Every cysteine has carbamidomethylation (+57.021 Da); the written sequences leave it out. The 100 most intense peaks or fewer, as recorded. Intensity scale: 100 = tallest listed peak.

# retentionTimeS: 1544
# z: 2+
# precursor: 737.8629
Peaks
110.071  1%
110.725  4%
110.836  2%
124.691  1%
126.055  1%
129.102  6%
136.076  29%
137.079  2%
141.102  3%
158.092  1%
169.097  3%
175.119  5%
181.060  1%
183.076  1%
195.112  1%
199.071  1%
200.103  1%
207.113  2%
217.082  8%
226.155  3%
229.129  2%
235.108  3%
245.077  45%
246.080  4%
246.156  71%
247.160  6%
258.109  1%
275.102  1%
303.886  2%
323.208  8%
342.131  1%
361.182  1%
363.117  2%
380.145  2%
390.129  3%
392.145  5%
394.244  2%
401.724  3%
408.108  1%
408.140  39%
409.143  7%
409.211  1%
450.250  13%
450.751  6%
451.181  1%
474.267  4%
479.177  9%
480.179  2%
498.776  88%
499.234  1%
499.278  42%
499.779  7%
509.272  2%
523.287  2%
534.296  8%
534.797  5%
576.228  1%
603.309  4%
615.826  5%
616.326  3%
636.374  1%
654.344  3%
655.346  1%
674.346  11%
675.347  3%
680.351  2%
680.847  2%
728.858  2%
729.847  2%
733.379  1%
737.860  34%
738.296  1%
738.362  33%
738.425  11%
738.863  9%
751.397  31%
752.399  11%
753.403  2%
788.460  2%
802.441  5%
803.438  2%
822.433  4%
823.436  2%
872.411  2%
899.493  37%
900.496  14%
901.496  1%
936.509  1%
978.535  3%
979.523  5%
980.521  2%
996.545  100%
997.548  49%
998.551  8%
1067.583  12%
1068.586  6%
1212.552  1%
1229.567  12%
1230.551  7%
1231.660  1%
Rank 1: DEYAPPKAELDAR - 99%
Calculated mass: 1473.7100 Da
Precursor mass error: +0.9 ppm
Bond coverage: 12 of 12
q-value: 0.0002
Source protein: Titin (TTN, Q8WZ42)
Protein positions: 29966-29978
Species: Homo sapiens
Measured neutral mass: 1473.711 Da
Fragment ions: y1 (175.119) | y2 (246.156) | y3 (361.182) | y4 (474.267) | y5 (603.309) | y6 (674.346) | y7 (802.441) | y7++ (401.724) | y8 (899.493) | y8++ (450.250) | y9 (996.545) | y9++ (498.776) | y10 (1067.583) | y10++ (534.296) | y11++ (615.826) | y12++ (680.351) | b2 (245.077) | b3 (408.140) | b4 (479.177) | b5 (576.228) | b8 (872.411) | b11 (1229.567) | y1-NH3 (158.092) | y2-NH3 (229.129) | y9-H2O (978.535) | y9-NH3 (979.523) | b3-H2O (390.129) | a2 (217.082) | a3 (380.145) | a4 (451.181) | prec-H2O++ (728.858) | prec++ (737.860) | AP-CO internal (141.102) | AP internal (169.097) | PP internal (195.112) | YA-CO internal (207.113) | PK internal (226.155) | YA internal (235.108) | PPK internal (323.208) | APPK internal (394.244) | PPKAE internal (523.287) | PPKAEL internal (636.374) | PKAELD internal (654.344) | immonium Y (136.076) | immonium Y iso1 (137.079) | b2 iso1 (246.080) | y2 iso1 (247.160) | b3 iso1 (409.143) | y8++ iso1 (450.751) | b4 iso1 (480.179) | y9++ iso1 (499.278) | y9++ iso2 (499.779) | y10++ iso1 (534.797) | y11++ iso1 (616.326) | PKAELD internal iso1 (655.346) | y6 iso1 (675.347) | y12++ iso1 (680.847) | prec++ iso1 (738.362) | prec++ iso2 (738.863) | y7 iso1 (803.438) | y8 iso1 (900.496) | y8 iso2 (901.496) | y9-NH3 iso1 (980.521) | y9 iso1 (997.548) | y9 iso2 (998.551) | y10 iso1 (1068.586)

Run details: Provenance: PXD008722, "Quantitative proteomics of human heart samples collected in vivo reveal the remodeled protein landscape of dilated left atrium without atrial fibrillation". The sample originates from Homo sapiens. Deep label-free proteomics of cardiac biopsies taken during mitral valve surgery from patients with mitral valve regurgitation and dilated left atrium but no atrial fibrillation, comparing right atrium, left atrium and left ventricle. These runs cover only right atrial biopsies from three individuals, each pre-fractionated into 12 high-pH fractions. Proteolytic enzyme: trypsin. Precursors were fragmented using HCD; instrument: Q Exactive.